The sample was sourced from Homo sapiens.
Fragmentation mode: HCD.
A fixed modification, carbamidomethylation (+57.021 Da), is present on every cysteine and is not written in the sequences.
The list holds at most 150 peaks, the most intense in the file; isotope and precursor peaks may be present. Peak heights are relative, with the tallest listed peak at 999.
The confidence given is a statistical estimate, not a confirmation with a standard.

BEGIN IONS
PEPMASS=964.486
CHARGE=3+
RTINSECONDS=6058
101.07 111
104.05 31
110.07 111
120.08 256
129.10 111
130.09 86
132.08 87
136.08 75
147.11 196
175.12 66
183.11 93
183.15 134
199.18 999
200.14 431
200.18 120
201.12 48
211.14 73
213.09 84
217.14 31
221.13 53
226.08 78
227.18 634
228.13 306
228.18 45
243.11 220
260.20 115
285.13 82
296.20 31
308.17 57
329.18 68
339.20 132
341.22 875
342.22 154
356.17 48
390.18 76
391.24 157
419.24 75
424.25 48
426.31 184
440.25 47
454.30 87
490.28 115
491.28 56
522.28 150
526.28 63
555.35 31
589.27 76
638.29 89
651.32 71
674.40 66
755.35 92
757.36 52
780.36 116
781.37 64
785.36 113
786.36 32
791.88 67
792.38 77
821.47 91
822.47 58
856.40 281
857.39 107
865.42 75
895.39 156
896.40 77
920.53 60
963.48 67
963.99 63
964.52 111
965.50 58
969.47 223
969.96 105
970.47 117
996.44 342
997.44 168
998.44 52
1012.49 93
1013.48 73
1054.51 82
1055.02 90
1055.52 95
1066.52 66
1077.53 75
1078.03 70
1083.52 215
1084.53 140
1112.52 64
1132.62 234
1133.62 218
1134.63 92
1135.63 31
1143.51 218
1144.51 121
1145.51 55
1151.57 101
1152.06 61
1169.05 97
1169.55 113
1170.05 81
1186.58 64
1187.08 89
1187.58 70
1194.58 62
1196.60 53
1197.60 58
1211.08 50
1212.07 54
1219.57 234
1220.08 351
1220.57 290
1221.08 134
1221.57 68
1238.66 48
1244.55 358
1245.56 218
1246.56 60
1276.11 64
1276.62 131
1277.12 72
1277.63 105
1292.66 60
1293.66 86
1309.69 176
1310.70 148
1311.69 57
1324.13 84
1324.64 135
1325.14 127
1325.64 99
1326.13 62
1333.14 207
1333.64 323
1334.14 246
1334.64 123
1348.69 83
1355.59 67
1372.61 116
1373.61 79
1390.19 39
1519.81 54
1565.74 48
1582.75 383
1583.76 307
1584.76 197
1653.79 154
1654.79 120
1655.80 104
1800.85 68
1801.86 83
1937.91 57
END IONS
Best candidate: LLNITNN(+0.98)GIHFAPLQTFTDEEMMIK
Probability: 0.85
Other possibilities: LLNITN(+0.98)NGIHFAPLQTFTDEEMMIK (confidence 0.15)
Same sequence; the site is what is uncertain.
Modifications: deamidation on N7
Chemical formula: C129H203N31O40S2
Intensity explained: 72%
From protein: Short/branched chain specific acyl-CoA dehydrogenase, mitochondrial (ACADSB, P45954)
Neutral mass: 2890.436 Da
Peak identities (best match): 147.11 = y1, 260.20 = y2, 391.24 = y3, 522.28 = y4, 651.32 = y5, 780.36 = y6, 895.39 = y7, 996.44 = y8, 1143.51 = y9, 1244.55 = y10, 1372.61 = y11, 1582.75 = y13, 791.88 = y13(2+), 1653.79 = y14, 1800.85 = y15, 1937.91 = y16, 969.47 = y16(2+), 1054.51 = y18(2+), 1169.05 = y20(2+), 1219.57 = y21(2+), 1276.11 = y22(2+), 1333.14 = y23(2+), 227.18 = b2, 341.22 = b3, 454.30 = b4, 555.35 = b5, 1238.66 = b11, 1309.69 = b12, 1519.81 = b14, 129.10 = y1-H2O, 130.09 = y1-NH3, 1355.59 = y11-NH3, 1324.13 = y23-H2O(2+), 1292.66 = b12-NH3, 199.18 = a2, 426.31 = a4, 183.15 = PL-CO internal, 200.14 = LN-CO internal, 211.14 = PL internal, 228.13 = LN internal, 285.13 = HF internal, 308.17 = GIH internal, 329.18 = NIT internal, 339.20 = PLQ internal, 356.17 = HFA internal, 440.25 = PLQT internal, 101.07 = imm Q, 104.05 = imm M, 110.07 = imm H, 120.08 = imm F, 200.18 = a2 M+1, 228.18 = b2 M+1, 342.22 = b3 M+1, 781.37 = y6 M+1, 792.38 = y13(2+) M+1, 896.40 = y7 M+1, 997.44 = y8 M+1, 998.44 = y8 M+2, 1055.02 = y18(2+) M+1, 1055.52 = y18(2+) M+2, 1144.51 = y9 M+1, 1145.51 = y9 M+2, 1169.55 = y20(2+) M+1, 1170.05 = y20(2+) M+2, 1220.08 = y21(2+) M+1, 1220.57 = y21(2+) M+2, 1221.08 = y21(2+) M+3, 1245.56 = y10 M+1, 1246.56 = y10 M+2, 1276.62 = y22(2+) M+1, 1277.12 = y22(2+) M+2, 1293.66 = b12-NH3 M+1, 1310.70 = b12 M+1, 1311.69 = b12 M+2, 1324.64 = y23-H2O(2+) M+1, 1325.14 = y23-H2O(2+) M+2, 1325.64 = y23-H2O(2+) M+3, 1333.64 = y23(2+) M+1, 1334.14 = y23(2+) M+2, 1334.64 = y23(2+) M+3, 1373.61 = y11 M+1, 1583.76 = y13 M+1, 1584.76 = y13 M+2, 1654.79 = y14 M+1, 1655.80 = y14 M+2, 1801.86 = y15 M+1